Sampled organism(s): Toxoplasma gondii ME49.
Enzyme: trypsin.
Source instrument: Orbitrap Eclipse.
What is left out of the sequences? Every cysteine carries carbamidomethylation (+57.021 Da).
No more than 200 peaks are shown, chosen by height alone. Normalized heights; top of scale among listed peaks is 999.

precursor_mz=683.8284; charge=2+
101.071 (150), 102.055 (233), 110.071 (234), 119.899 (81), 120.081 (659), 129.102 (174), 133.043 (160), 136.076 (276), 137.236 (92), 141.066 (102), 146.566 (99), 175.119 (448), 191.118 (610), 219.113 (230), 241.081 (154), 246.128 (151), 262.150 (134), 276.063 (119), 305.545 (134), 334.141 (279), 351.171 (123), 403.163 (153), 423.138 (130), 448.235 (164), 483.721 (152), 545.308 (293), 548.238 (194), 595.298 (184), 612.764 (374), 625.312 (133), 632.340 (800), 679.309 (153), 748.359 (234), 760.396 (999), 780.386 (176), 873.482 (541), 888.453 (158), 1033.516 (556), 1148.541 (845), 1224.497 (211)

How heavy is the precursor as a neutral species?
1365.642 Da, i.e. (m/z − 1.00728) × 2.

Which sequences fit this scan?
AFDCLQSLQER
Estimated probability: 0.99

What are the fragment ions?
101.071 (immonium Q), 102.055 (immonium E), 120.081 (immonium F), 133.043 (immonium C(cam)), 175.119 (y1), 191.118 (a2), 219.113 (b2), 276.063 (internal-DC), 334.141 (b3), 423.138 (internal-FDC), 545.308 (y4), 632.340 (y5), 760.396 (y6), 873.482 (y7), 1033.516 (y8), 1148.541 (y9)

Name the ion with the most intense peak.
m/z 760.396 is labelled y6, which refers to the last 6 residues (QSLQER), charge 1+.

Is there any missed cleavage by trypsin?
No site was missed.